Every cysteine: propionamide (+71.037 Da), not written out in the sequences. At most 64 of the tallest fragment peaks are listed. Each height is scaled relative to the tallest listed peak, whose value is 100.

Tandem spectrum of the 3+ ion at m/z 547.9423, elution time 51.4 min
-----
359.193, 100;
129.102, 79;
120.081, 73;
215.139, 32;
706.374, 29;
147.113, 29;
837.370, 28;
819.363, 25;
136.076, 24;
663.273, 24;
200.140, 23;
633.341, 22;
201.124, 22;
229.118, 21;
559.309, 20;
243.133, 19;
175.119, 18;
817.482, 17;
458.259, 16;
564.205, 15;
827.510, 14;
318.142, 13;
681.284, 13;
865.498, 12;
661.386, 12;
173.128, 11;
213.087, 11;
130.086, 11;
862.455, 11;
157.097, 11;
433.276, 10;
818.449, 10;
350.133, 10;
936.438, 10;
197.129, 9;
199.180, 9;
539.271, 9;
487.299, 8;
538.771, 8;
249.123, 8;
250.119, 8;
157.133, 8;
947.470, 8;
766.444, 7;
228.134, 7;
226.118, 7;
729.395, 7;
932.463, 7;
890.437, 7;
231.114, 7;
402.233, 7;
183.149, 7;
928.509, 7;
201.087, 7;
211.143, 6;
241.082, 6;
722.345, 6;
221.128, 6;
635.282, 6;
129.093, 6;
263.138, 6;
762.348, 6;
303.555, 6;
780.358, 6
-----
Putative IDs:
1. EEGHEVVGVFTVPDK, probability 99%
Modified residues: none
Theoretical neutral mass: 1640.8046 Da
Cleavages seen: 8 of 14
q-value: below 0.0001
From protein: 10-formyltetrahydrofolate dehydrogenase (ALDH1L1, E1BMG9)
Location: 21-35
Taxon: Bos taurus
Neutral mass: 1640.805 Da
Labelled peaks:
mz,ion
359.193,y3
129.102,y1-H2O
120.081,imm(F)
706.374,y6
147.113,y1
837.370,b8
819.363,b8-H2O
663.273,b6-H2O
201.124,int. TV
229.118,int. EV
559.309,y5
458.259,y4
564.205,b5-H2O
681.284,b6
173.128,int. TV-CO
213.087,int. PD
130.086,y1-NH3
862.455,y8
157.097,int. VG
936.438,b9
197.129,int. VP
249.123,int. FT
231.114,int. FT-H2O
241.082,b2-H2O
221.128,int. FT-CO
762.348,b7-H2O
780.358,b7

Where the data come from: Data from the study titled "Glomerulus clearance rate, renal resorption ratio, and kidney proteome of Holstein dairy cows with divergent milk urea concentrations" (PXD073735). Origin (species): Bos taurus. The peptides come from proteins digested with trypsin. The mass spectrometer used for acquisition was Q Exactive HF.